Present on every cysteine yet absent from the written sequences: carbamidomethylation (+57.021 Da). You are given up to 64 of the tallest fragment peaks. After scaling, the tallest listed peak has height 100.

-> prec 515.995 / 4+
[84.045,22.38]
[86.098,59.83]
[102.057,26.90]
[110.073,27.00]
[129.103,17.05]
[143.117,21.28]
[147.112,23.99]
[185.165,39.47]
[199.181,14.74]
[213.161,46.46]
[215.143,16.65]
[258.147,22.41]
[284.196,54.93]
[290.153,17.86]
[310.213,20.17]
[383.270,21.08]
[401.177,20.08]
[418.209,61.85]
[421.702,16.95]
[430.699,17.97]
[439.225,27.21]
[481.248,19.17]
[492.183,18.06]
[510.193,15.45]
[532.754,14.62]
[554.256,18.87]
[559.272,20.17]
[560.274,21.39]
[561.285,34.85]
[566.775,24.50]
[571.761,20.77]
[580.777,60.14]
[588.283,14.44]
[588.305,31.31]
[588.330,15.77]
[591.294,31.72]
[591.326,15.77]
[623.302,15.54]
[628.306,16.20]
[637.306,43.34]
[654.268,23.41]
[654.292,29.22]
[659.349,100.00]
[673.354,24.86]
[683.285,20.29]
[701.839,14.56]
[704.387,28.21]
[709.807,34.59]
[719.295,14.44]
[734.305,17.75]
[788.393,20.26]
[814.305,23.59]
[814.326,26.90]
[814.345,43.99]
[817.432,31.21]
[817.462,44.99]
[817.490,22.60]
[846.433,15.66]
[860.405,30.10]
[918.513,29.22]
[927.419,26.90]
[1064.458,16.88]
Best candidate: VLAVNQENEHLMEDYEK
Probability correct: 0.99
Modified residues: none
Formula: C88H137N23O32S
Monoisotopic mass: 2059.9521 Da
Bond coverage: 11 of 16
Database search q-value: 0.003
Taxon: Homo sapiens
Precursor neutral mass: 2059.951 Da
Labelled peaks:
[84.045,22.38] Imm-E-H2O
[86.098,59.83] Imm-L/I
[102.057,26.90] ?
[110.073,27.00] Imm-H
[129.103,17.05] y1-H2O
[143.117,21.28] ?
[147.112,23.99] y1
[185.165,39.47] a2
[199.181,14.74] ?
[213.161,46.46] b2
[215.143,16.65] ?
[258.147,22.41] y2-H2O
[284.196,54.93] b3
[290.153,17.86] ?
[310.213,20.17] ?
[383.270,21.08] b4
[401.177,20.08] ?
[418.209,61.85] ?
[421.702,16.95] ?
[430.699,17.97] ?
[439.225,27.21] y3
[481.248,19.17] ?
[492.183,18.06] ?
[510.193,15.45] int(ENEH)
[532.754,14.62] ?
[554.256,18.87] y4
[559.272,20.17] b10-NH3++
[560.274,21.39] ?
[561.285,34.85] ?
[566.775,24.50] ?
[571.761,20.77] ?
[580.777,60.14] ?
[588.283,14.44] ?
[588.305,31.31] ?
[588.330,15.77] ?
[591.294,31.72] ?
[591.326,15.77] ?
[623.302,15.54] ?
[628.306,16.20] ?
[637.306,43.34] ?
[654.268,23.41] ?
[654.292,29.22] y10++
[659.349,100.00] ?
[673.354,24.86] ?
[683.285,20.29] y5
[701.839,14.56] ?
[704.387,28.21] ?
[709.807,34.59] y11-H2O++
[719.295,14.44] ?
[734.305,17.75] ?
[788.393,20.26] ?
[814.305,23.59] ?
[814.326,26.90] y6
[814.345,43.99] ?
[817.432,31.21] ?
[817.462,44.99] ?
[817.490,22.60] ?
[846.433,15.66] ?
[860.405,30.10] ?
[918.513,29.22] ?
[927.419,26.90] y7
[1064.458,16.88] y8

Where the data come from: The sample was obtained from Homo sapiens. Deep one-shot shotgun proteome profiling of an adult human dermal fibroblast cell line using a two-meter monolithic silica C18 capillary column without prefractionation. Triplicate measurements were merged to build a customised protein database for a project on iPS cells. Proteins were proteolysed with trypsin. The instrument used was TripleTOF 5600.